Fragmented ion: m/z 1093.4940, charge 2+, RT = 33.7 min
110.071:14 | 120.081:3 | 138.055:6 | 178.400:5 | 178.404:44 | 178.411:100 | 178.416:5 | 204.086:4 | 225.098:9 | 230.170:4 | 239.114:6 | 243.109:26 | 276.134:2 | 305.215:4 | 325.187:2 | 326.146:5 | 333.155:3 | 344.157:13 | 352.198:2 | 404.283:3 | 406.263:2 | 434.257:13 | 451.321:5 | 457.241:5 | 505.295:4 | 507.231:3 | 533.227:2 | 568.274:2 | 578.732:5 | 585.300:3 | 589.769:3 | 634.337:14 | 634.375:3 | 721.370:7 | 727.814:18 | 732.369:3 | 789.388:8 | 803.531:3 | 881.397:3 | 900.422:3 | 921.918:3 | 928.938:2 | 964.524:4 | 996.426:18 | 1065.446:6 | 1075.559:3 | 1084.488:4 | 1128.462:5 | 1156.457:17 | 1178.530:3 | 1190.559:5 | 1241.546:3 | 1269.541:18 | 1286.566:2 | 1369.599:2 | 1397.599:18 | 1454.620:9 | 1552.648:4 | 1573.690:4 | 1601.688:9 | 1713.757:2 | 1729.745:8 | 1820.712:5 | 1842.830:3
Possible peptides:
1) [+304.2071]-EAESC[+57.0215]DC[+57.0215]LQGFQLTHS (confidence 99%)
Modified residues: a TMTpro tag on the N-terminus, carbamidomethylation on C5 and carbamidomethylation on C7
Molecular formula: C84[13C]7H141N23[15N]2O33S2
Theoretical neutral mass: 2184.9741 Da
Precursor mass error: -0.3 ppm
Share of listed intensity explained: 54%
Bond coverage: 14 of 15
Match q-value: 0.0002
Observed mass: 2184.973 Da
Order not fixed by the main ion series: H15-S16
Explained peaks: y2 243.11; b9 1397.60; b8 1269.54; b6 996.43; b7 1156.46; immonium H 110.07; b3 634.34; b1 434.26; y3 344.16; b11 1601.69; y2-H2O 225.10; b10 1454.62; b12 1729.75; y7 789.39; b4 721.37; int(TH) 239.11; y4 457.24; a7 1128.46; y10 1190.56; y3-H2O 326.15; a11 1573.69; y13 1552.65; b2 505.30; parent-H2O^2+ 1084.49; cleaved tag 305.22; a8 1241.55; b13 1842.83; b5 881.40; y8-NH3 900.42; int(QGF) 333.16; y5 585.30; immonium F 120.08; y6 732.37; a9 1369.60; int(FQ) 276.13; y5-NH3 568.27; int(LTH) 352.20; a1 406.26

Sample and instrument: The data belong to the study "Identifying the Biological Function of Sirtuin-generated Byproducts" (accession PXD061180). The sample is from Homo sapiens. Digestion was done with trypsin. Tandem mass spectra were obtained on Orbitrap Fusion Lumos by means of HCD fragmentation.